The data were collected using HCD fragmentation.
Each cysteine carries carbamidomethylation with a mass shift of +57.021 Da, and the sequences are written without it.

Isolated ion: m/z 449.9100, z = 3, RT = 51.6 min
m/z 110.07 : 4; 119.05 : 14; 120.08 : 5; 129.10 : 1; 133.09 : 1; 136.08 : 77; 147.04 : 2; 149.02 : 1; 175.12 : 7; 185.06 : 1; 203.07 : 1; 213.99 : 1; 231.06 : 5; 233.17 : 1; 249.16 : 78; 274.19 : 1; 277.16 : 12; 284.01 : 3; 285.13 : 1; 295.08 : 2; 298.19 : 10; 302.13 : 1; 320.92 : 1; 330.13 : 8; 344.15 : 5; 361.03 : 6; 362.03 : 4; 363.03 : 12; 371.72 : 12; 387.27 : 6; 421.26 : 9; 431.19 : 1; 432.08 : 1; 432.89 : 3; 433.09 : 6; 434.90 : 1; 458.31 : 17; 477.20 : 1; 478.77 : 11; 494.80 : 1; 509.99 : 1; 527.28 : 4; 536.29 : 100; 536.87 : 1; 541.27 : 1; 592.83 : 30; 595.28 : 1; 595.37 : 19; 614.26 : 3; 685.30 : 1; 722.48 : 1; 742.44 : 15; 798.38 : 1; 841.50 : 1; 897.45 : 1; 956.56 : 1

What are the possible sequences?
YIDDVFHALVR (prob. 0.99)

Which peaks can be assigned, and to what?
110.07 Imm-H, 120.08 Imm-F, 136.08 Imm-Y, 175.12 y1, 203.07 int(DD-CO), 231.06 int(DD), 249.16 a2, 274.19 y2, 277.16 b2, 285.13 int(FH), 298.19 y5 2+, 330.13 int(DDV), 344.15 int(IDD), 371.72 y6 2+, 387.27 y3, 421.26 y7 2+, 458.31 y4, 477.20 int(DDVF), 478.77 y8 2+, 527.28 y9-H2O 2+, 536.29 y9 2+, 592.83 y10 2+, 595.37 y5, 742.44 y6, 841.50 y7

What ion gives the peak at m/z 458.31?
The ion observed at m/z 458.31 is y4. It represents the last 4 residues (ALVR), charge 1+.

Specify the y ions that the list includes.
y1, y2, y3, y4, y5, y6, y7, y8, y9 and y10.

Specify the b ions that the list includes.
b2.

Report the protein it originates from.
GTP-binding protein Rit1 (RIT1, Q92963), residues 170 to 180.